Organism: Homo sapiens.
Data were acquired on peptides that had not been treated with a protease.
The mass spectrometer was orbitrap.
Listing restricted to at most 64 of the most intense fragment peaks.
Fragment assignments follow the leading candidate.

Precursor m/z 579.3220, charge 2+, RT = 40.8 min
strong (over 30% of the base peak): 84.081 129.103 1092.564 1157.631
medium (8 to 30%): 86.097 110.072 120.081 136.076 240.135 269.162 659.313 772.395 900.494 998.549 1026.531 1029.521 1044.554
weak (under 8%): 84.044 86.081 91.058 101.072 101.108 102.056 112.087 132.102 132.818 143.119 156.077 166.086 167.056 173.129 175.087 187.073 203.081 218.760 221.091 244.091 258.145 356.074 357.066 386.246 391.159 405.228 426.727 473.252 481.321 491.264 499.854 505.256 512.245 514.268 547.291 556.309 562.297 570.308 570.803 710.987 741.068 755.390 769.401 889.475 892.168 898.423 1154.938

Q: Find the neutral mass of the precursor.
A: With 1.00728 as the proton mass, (m/z − 1.00728) × 2 = 1156.629 Da.

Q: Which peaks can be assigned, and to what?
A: y1 at 132.102, y2 at 269.162, y4 at 512.245, y5 at 659.313, y6 at 772.395, y7 at 900.494, y8 at 1029.521, b2 at 258.145, b3 at 386.246, b7 at 889.475, b8 at 1026.531, b2-H2O at 240.135, b4-H2O at 481.321, b8-NH3++ at 505.256, a1 at 101.108, parent-H2O++ at 570.308, parent-NH3++ at 570.803, parent at 1157.631, int(FNE) at 391.159, imm. E-H2O at 84.044, imm. K-NH3 at 84.081, imm. L/I at 86.097, imm. E at 102.056, imm. H at 110.072, imm. F at 120.081

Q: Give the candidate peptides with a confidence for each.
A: KEKLFNEHI
Assignment confidence: 99%
Alternative assignments: -

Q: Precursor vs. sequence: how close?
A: Since the calculated m/z is 579.3193, the error works out to +4.7 ppm.